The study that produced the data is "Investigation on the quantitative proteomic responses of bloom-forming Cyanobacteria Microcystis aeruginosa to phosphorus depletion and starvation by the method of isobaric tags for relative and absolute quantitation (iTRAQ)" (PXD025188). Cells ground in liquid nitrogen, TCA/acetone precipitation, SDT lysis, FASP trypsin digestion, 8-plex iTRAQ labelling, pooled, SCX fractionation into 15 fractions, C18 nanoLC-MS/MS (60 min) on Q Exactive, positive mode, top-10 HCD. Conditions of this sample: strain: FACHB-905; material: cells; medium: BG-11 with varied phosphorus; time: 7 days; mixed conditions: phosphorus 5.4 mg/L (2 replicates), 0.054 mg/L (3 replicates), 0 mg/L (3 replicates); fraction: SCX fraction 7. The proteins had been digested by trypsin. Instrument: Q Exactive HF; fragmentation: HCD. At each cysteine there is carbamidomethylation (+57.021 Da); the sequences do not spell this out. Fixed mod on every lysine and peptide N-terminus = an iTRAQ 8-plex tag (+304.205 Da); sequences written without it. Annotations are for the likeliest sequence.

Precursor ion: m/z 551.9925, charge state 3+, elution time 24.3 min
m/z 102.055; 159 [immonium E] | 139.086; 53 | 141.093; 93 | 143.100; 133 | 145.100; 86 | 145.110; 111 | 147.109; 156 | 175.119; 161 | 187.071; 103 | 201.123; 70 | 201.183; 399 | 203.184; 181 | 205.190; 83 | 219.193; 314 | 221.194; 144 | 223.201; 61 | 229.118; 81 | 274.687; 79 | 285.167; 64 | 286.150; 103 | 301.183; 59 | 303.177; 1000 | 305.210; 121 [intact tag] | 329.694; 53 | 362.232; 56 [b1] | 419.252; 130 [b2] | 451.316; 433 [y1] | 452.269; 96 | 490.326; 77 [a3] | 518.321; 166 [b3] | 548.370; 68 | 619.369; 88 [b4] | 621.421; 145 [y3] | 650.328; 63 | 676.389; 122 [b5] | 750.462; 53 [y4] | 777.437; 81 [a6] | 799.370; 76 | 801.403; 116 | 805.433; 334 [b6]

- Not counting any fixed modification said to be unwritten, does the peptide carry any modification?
  None.

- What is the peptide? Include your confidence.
  GGVTGEVEGLK, probability 0.99

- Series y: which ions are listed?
  y1, y3 and y4.